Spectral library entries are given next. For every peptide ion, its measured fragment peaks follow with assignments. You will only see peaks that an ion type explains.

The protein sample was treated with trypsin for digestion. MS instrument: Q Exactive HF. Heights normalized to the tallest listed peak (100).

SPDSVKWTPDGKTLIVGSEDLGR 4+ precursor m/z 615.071
157.097   24 a2
158.091   5 y1-NH3
159.091   17 imm(W)
175.119   13 y1
185.092   18 b2
186.124   14 internal GK
187.144   9 internal TL-CO
189.086   4 internal SE-CO
213.087   17 internal PD
215.114   7 y2-NH3
215.138   7 internal TL
217.081   4 internal SE
232.140   15 y2
270.108   5 internal PDG
282.109   9 b3-H2O
300.119   16 b3
345.224   62 y3
369.140   10 b4-H2O
387.149   8 b4
389.130   4 internal GSED
398.203   16 internal PDGK
399.189   5 internal PDSV
458.225   8 a5
460.251   38 y4
468.207   13 b5-H2O
486.216   8 b5
499.251   6 internal PDGKT
571.282   6 y5-H2O
589.293   15 y5
612.332   9 internal PDGKTL
676.324   23 y6
715.339   9 y7-H2O
716.323   5 y7-NH3
733.346   100 y7
800.388   6 b7
814.404   8 y8-H2O
832.415   45 y8
883.434   5 b8-H2O
901.440   11 b8
945.498   15 y9
1058.583   8 y10
1159.636   8 y11
Estimated confidence: secure, 99%